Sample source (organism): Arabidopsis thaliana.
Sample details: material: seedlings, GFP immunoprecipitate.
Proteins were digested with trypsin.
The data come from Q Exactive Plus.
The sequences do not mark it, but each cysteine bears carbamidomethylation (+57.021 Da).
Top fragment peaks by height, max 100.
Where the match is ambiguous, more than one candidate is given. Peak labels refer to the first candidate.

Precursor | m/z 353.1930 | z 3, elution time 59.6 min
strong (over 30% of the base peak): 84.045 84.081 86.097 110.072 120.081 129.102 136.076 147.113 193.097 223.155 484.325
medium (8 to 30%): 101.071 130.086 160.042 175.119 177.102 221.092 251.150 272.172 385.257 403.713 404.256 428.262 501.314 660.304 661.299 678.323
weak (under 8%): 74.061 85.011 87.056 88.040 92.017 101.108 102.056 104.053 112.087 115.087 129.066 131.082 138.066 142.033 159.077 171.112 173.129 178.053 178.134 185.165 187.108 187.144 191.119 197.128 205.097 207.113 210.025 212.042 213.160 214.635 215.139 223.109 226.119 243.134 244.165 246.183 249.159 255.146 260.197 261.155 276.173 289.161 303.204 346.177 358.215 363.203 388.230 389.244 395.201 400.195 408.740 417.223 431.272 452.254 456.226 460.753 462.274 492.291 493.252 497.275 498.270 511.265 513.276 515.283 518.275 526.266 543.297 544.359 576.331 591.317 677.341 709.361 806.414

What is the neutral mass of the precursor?
The expression (m/z − 1.00728) × 3 evaluates to 1056.557 Da.

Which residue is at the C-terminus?
Lysine (K).

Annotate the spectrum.
y1 at 147.113, y1^2 at 74.061, y2 at 246.183, y3 at 303.204, y4 at 404.256, b2 at 276.173, b3 at 363.203, b4 at 526.266, b8^2 at 456.226, y1-18 at 129.102, y1-17 at 130.086, y5-17 at 515.283, b3-17 at 346.177, a1 at 101.108, a4 at 498.270, immonium Q-17 at 84.045, immonium K-17 at 84.081, immonium Q at 101.071, immonium F at 120.081, immonium Y at 136.076

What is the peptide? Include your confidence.
KFSYQTGVK
ID confidence: very high, 99%

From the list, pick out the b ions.
b2, b3, b4 and b8.

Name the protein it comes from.
DEAD-box ATP-dependent RNA helicase 37 (RH37, Q84W89), residues 259 to 267; the same sequence is also encoded elsewhere (other genes: 5).

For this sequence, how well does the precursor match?
-3.0 ppm, based on a calculated m/z of 353.1941.

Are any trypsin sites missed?
1, namely after K1.